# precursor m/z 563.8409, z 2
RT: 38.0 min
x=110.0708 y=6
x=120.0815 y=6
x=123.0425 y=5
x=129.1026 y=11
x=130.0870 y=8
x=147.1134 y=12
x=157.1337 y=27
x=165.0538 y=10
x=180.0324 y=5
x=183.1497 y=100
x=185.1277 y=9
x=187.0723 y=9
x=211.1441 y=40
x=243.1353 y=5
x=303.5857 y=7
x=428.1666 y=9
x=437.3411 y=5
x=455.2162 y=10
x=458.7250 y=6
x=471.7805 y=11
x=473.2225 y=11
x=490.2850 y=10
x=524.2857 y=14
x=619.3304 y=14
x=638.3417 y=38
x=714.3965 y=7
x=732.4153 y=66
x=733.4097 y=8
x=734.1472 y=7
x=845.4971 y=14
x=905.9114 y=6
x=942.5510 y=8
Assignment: LAPILEETIK (confidence 99%)
Monoisotopic mass: 1125.6645 Da
Error: +2.4 ppm
Cleavages seen: 6 of 9
Organism: Pyrococcus furiosus
Marked peaks: [(129.1026, "y1-H2O"), (130.0870, "y1-NH3"), (147.1134, "y1"), (157.1337, "a2"), (185.1277, "b2"), (471.7805, "y8^2"), (473.2225, "internal-LEET"), (490.2850, "y4"), (619.3304, "y5"), (714.3965, "y6-H2O"), (732.4153, "y6"), (845.4971, "y7"), (942.5510, "y8")]

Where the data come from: The sample analysed here came from Pyrococcus furiosus. Recorded for this sample: strain: HisOnly; material: His-tag affinity eluate from cell lysate; genotype: plasmid expressing 6xHis-tag only; treatment: pulldown bait: His-tag only (control); time: 12 hours growth; medium: half-strength SME with yeast extract, peptone, pyruvate; setting: 95 °C, anaerobic. Proteins were subjected to digestion with trypsin. Spectra were acquired on Q Exactive HF.